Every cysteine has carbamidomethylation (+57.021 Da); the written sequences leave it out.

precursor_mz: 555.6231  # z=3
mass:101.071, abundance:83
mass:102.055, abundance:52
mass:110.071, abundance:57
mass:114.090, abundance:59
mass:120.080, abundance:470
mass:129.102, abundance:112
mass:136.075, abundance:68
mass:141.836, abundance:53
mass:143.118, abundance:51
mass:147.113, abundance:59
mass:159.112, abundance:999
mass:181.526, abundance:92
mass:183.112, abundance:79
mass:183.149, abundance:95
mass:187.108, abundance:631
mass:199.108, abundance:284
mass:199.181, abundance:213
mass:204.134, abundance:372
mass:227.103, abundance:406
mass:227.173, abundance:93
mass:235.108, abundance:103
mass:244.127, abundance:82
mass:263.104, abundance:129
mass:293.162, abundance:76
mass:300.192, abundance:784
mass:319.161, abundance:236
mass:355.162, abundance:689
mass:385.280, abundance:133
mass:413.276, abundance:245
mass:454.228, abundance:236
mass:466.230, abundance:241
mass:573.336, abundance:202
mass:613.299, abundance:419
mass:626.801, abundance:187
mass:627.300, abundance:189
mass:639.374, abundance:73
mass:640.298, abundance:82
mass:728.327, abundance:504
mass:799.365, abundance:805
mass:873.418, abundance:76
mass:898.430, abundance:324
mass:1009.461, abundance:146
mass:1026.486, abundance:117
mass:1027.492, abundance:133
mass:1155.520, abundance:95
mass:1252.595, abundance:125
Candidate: SVLIPEQVADFFDGK - 0.99
Modified residues: none
Error: +1.0 ppm
Explained intensity: 88%
Organism: Toxoplasma gondii
Neutral mass: 1663.847 Da
Order not fixed by the main ion series: S1-V2
Matched peaks:
159.112,a2
799.365,y7
300.192,b3
355.162,int(PEQ)
187.108,b2
728.327,y6
120.080,immonium F
613.299,y5
227.103,int(PE)
204.134,y2
898.430,y8
199.108,int(PE-CO)
413.276,b4
466.230,y4
454.228,int(PEQV)
319.161,y3
627.300,y11++ isotope
626.801,y11++
1009.461,y9-NH3
385.280,a4
1027.492,y9 isotope
263.104,int(DF)
1252.595,y11
1026.486,y9
129.102,y1-H2O
235.108,int(DF-CO)
1155.520,y10
101.071,immonium Q
640.298,int(PEQVAD)
639.374,b6
147.113,y1
102.055,immonium E

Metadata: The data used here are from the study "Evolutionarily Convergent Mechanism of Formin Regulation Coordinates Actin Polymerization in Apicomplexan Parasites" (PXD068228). Taxonomy: Toxoplasma gondii ME49. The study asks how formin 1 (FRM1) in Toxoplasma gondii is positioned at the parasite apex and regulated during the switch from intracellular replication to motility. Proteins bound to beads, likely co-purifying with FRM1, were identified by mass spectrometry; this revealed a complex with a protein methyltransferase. Experimental condition: strain: ME49; extract: in-gel tryptic digest. The digestion used trypsin. Mass spectrometer: Orbitrap Eclipse.